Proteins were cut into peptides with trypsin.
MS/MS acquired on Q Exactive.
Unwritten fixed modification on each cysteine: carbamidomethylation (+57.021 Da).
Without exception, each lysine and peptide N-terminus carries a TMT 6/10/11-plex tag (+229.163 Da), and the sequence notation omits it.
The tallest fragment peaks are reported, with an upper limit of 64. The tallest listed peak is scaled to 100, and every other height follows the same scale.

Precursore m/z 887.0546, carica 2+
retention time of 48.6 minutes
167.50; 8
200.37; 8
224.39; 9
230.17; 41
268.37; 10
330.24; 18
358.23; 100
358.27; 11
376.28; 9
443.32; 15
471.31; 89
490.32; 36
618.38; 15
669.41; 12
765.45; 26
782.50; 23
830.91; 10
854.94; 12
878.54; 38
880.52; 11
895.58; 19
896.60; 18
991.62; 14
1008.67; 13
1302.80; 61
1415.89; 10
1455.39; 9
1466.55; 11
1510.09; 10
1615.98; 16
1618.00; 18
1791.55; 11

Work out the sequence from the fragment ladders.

The neutral mass of the precursor (m/z 887.0546, 2+) is 1772.095 Da.

y series, reading in from the C-terminus, initial value water plus a proton (19.018):
y1 376.28: +357.26 = K(+229.16)
y(n) 490.32: +114.04 = maybe N, or G + G
y(n) 618.38: +128.06 = Q
y(n) 765.45: +147.07 = F
y(n) 878.54: +113.09 = L/I
y(n) 991.62: +113.08 = L/I
y(n) 1302.80: +311.18 = residues left unassigned
y(n) 1415.89: +113.09 = L/I
Mass difference, last y ion to MH+: 357.21 = Q with the terminal +229.16

b series, read from the N-terminus, starting from a proton (1.007):
b1 358.23: +357.22 = Q with the terminal +229.16
b2 471.31: +113.08 = L/I
b4 669.41: +198.10 = a gap that fits P + T (order open)
b5 782.50: +113.09 = L/I
b6 895.58: +113.08 = L/I
b7 1008.67: +113.09 = L/I

What the steps support is QL[198.10 Da]LLLFQ[114.04 Da]K; they leave the rest open. Read L as L or I.

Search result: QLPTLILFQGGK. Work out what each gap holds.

PT weighs 198.100, for the gap of 198.10.
GG weighs 114.043, for the gap of 114.04.
Total: 1772.097 Da calculated, 1772.095 Da from the precursor.

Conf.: 0.99
Ion assignments: whole tag 230.17 | a1 330.24 | b1 358.23 | y1-H2O 358.27 | y1 376.28 | a2 443.32 | b2 471.31 | y3 490.32 | y4 618.38 | b4 669.41 | y5 765.45 | b5 782.50 | y6 878.54 | b6 895.58 | y7 991.62 | b7 1008.67 | y10 1302.80 | y11 1415.89